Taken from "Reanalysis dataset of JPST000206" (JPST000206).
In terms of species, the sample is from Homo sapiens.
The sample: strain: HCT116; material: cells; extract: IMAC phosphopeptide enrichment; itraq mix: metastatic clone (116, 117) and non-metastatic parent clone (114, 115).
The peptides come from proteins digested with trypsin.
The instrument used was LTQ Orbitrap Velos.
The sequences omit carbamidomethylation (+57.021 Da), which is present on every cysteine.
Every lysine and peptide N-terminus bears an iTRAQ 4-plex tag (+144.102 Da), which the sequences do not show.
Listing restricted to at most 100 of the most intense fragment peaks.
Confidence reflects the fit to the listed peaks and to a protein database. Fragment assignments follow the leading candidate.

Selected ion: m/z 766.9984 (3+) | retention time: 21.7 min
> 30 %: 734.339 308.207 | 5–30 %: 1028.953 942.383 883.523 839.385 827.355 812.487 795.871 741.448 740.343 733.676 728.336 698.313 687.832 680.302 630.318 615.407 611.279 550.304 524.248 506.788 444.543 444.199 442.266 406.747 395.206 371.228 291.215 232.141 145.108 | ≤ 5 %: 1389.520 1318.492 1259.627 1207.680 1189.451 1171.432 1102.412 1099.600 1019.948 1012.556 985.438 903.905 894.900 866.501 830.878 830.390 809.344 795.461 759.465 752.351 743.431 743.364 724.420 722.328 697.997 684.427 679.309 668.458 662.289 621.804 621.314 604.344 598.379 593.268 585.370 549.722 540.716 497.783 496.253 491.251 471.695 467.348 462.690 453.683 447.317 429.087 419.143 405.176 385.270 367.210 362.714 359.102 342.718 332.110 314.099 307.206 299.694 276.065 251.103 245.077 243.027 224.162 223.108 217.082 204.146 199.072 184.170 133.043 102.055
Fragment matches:
291.215 → y1 +K
447.317 → y2 +R
224.162 → y2^2+
615.407 → y4 +PA
308.207 → y4^2+
491.251 → y8^2+
679.309 → y11^2+ +CSE
232.141 → b1 +S
395.206 → b2 +Y
524.248 → b3 +E
611.279 → b4 +S
698.313 → b5 +S
827.355 → b6 +E
942.383 → b7 +D
1102.412 → b8 +C
1189.451 → b9 +S
1318.492 → b10 +E
1389.520 → b11 +A
598.379 → y4-NH3
299.694 → y4-NH3^2+
684.427 → y5-H3PO4
342.718 → y5-H3PO4^2+
741.448 → y6-H3PO4
371.228 → y6-H3PO4^2+
812.487 → y7-H3PO4
406.747 → y7-H3PO4^2+
883.523 → y8-H3PO4
442.266 → y8-H3PO4^2+
506.788 → y9-H3PO4^2+
1099.600 → y10-H3PO4
550.304 → y10-H3PO4^2+
1259.627 → y11-H3PO4
630.318 → y11-H3PO4^2+
687.832 → y12-H3PO4^2+
752.351 → y13-H3PO4^2+
795.871 → y14-H3PO4^2+
839.385 → y15-H3PO4^2+
903.905 → y16-H3PO4^2+
985.438 → y17-H3PO4^2+
593.268 → b4-H2O
680.302 → b5-H2O
809.344 → b6-H2O
1171.432 → b9-H2O
204.146 → a1
367.210 → a2
496.253 → a3
734.339 → precursor-H3PO4^3+
199.072 → int. ES-H2O
217.082 → int. ES
245.077 → int. ED
276.065 → int. DC
314.099 → int. SED-H2O
332.110 → int. SED
419.143 → int. SSED
102.055 → imm. E
133.043 → imm. C(cam)
145.108 → tag ion
Shortlist:
#1 SYESSEDCSEAAGS(ph)PARK - high, 99%
Mods: phosphorylation on S14; Precursor mass error: +0.8 ppm; Explained intensity: 77%; Bonds covered: 14 of 17; From protein: RNA demethylase ALKBH5 (ALKBH5, Q6P6C2); Location: 371-388; Taxon: Homo sapiens; Measured neutral mass: 2297.973 Da; Order not shown by the fragments: A12-S14, P15-A16